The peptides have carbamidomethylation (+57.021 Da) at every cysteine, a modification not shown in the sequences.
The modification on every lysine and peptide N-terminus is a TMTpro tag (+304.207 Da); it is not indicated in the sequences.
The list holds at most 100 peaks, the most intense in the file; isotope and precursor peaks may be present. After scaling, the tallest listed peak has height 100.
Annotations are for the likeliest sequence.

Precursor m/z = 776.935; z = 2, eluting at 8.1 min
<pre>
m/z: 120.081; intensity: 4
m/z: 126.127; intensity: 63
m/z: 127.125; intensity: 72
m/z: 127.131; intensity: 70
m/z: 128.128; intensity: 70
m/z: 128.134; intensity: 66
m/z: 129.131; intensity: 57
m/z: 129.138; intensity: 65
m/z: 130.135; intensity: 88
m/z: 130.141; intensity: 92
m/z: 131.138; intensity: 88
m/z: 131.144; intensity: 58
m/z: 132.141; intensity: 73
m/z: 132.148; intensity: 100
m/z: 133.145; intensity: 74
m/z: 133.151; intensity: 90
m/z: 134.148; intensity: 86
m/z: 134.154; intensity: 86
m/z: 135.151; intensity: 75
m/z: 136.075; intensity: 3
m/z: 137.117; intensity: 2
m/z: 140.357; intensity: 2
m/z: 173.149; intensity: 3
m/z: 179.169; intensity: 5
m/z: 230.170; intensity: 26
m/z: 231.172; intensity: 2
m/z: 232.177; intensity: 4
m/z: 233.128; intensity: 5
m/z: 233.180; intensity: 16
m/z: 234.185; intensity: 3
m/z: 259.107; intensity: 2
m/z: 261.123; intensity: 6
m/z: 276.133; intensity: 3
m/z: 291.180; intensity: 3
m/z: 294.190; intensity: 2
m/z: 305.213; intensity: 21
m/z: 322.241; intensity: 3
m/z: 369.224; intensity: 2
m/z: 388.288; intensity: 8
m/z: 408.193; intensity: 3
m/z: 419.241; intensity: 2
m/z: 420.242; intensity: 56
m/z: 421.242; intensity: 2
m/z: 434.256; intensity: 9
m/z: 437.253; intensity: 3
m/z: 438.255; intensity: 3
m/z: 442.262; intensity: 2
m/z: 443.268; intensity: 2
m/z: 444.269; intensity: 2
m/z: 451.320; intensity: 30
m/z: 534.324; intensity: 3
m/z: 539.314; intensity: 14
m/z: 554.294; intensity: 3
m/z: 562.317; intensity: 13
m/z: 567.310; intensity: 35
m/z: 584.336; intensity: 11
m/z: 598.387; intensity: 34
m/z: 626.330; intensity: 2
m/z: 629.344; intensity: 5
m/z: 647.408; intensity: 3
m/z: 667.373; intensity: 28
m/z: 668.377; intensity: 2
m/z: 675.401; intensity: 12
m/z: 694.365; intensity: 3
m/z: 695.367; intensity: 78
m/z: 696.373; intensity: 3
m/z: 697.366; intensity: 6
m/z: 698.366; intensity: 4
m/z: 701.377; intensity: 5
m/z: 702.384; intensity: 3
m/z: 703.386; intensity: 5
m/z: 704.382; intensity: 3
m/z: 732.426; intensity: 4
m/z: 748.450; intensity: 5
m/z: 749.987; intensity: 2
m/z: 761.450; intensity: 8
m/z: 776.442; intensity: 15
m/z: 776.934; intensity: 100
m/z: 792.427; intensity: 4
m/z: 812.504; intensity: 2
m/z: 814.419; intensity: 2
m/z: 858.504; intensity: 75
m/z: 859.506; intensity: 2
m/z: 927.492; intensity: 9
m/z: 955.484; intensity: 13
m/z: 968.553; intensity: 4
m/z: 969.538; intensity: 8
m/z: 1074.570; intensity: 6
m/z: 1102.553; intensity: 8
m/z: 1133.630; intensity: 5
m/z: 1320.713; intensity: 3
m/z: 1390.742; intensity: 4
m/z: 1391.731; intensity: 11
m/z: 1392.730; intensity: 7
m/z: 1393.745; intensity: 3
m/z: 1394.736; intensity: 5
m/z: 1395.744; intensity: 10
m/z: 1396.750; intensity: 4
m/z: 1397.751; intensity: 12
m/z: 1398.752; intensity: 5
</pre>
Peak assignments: 451.32: y1 +K, 598.39: y2 +F, 761.45: y3 +Y, 858.50: y4 +P, 1133.63: y6 +FQ, 420.24: b1 +D, 567.31: b2 +F, 695.37: b3 +Q, 792.43: b4 +P, 955.48: b5 +Y, 1102.55: b6 +F, 969.54: y5-NH3, 539.31: a2, 667.37: a3, 927.49: a5, 776.93: precursor^2, 233.13: internal PY-CO, 261.12: internal PY, 276.13: internal FQ, 408.19: internal PYF, 120.08: imm F, 136.08: imm Y, 305.21: intact tag, 126.13: reporter ion, 127.13: reporter ion, 127.13: reporter ion, 128.13: reporter ion, 128.13: reporter ion, 129.13: reporter ion, 129.14: reporter ion, 130.14: reporter ion, 130.14: reporter ion, 131.14: reporter ion, 131.14: reporter ion, 132.14: reporter ion, 132.15: reporter ion, 133.15: reporter ion, 133.15: reporter ion, 134.15: reporter ion, 134.15: reporter ion, 135.15: reporter ion, 421.24: b1+i, 668.38: a3+i, 696.37: b3+i, 859.51: y4+i
Proposed peptides:
* DFQPYFK: very strong, 99%
Formula: C63[13C]14H111N11[15N]4O18
Intensity explained: 87%
Bonds covered: 6 of 6
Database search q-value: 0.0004
From protein: Peroxiredoxin-like 2A (PRXL2A, Q9BRX8)
Position in protein: 123-129
Taxon: Homo sapiens
Neutral mass: 1551.855 Da
Order not fixed by the main ion series: none

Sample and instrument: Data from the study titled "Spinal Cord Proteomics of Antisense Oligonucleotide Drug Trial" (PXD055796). The analysed material came from Homo sapiens. Sample conditions: run type: fraction series; material: spinal cord tissue; extract: high-pH reversed-phase peptide fraction; fraction: 05. Peptides were generated by digestion with trypsin. Peptides were fragmented with HCD and the spectra were recorded on Orbitrap Astral.